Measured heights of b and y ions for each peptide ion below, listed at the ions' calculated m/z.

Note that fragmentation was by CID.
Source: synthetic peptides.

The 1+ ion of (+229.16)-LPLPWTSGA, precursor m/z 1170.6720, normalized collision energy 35
343.254	9	b1
440.307	7	b2
521.235	2	y5
553.391	66	b3
618.288	86	y6
650.444	2	b4
731.372	4	y7
828.425	100	y8
836.523	33	b5
937.571	30	b6
1024.603	25	b7
1081.624	15	b8

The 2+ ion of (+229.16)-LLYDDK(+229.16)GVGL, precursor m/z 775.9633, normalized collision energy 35
343.254	26	b1
456.338	23	b2
603.860	19	b6^2+
604.840	4	y9^2+
619.402	13	b3
632.371	33	b7^2+
681.905	100	b8^2+
702.471	100	y5
710.416	48	b9^2+
734.429	78	b4
817.498	61	y6
849.456	92	b5
932.525	17	y7
1095.588	28	y8
1206.714	1	b6
1208.672	29	y9
1263.735	1	b7

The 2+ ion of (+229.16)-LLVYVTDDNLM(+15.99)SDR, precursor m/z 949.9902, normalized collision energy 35
343.254	2	b1
433.687	2	y7^2+
456.338	5	b2
555.407	5	b3
718.470	4	b4
751.340	4	y6
817.539	4	b5
866.367	3	y7
918.586	100	b6
1033.613	4	b7
1082.442	2	y9
1148.640	5	b8
1181.510	2	y10
1344.574	3	y11
1443.642	1	y12
1556.726	1	y13

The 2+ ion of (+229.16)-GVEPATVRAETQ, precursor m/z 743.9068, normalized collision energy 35
287.192	15	b1
352.190	2	y6^2+
386.260	27	b2
515.303	78	b3
520.309	1	b8^2+
551.280	2	y10^2+
604.305	8	y5
612.355	4	b4
620.348	2	b10^2+
670.872	1	b11^2+
683.393	11	b5
703.373	6	y6
784.440	14	b6
804.421	7	y7
875.458	4	y8
883.509	21	b7
972.511	100	y9
1101.553	23	y10
1200.622	6	y11

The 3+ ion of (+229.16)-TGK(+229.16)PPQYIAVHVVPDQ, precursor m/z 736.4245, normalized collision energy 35
359.156	14	y3
458.225	3	y4
615.866	2	b7^2+
672.408	4	b8^2+
694.352	1	y6
707.927	6	b9^2+
745.497	1	b3
757.461	28	b10^2+
825.990	23	b11^2+
875.524	36	b12^2+
910.517	1	y14^2+
925.059	100	b13^2+
1513.914	1	b10